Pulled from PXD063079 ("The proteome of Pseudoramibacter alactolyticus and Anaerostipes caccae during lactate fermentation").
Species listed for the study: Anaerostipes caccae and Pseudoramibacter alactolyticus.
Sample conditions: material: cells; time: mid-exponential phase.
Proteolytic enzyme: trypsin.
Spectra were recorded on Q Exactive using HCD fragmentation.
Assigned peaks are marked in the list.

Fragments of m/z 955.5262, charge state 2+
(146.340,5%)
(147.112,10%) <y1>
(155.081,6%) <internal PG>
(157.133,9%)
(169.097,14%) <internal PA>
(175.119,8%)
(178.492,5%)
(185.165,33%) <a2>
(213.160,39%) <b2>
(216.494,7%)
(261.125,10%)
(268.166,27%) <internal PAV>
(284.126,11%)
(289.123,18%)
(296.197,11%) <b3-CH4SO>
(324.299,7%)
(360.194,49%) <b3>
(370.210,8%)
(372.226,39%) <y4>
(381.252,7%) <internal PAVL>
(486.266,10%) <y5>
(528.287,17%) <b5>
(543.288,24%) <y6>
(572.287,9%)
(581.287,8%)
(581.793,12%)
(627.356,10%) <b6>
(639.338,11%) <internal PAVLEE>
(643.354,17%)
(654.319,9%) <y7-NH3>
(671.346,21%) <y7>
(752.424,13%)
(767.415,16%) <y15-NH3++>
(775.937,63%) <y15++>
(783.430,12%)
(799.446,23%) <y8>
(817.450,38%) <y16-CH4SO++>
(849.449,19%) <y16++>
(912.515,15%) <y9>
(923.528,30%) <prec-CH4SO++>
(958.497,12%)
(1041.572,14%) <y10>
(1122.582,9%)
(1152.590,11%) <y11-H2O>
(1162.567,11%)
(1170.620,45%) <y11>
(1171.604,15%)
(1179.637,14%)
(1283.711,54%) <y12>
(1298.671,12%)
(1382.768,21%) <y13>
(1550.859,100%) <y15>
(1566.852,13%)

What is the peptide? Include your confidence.
1. VIM[Oxidation]PAVLEEIKQGNPGAK	near certain, 99%

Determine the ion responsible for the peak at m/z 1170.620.
The peak at m/z 1170.620 is the ion y11, which here means the last 11 residues (EEIKQGNPGAK), charge 1+.

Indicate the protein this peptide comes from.
Uncharacterized protein (ANACAC_01344, B0MCQ2, Anaerostipes caccae), residues 81 to 98.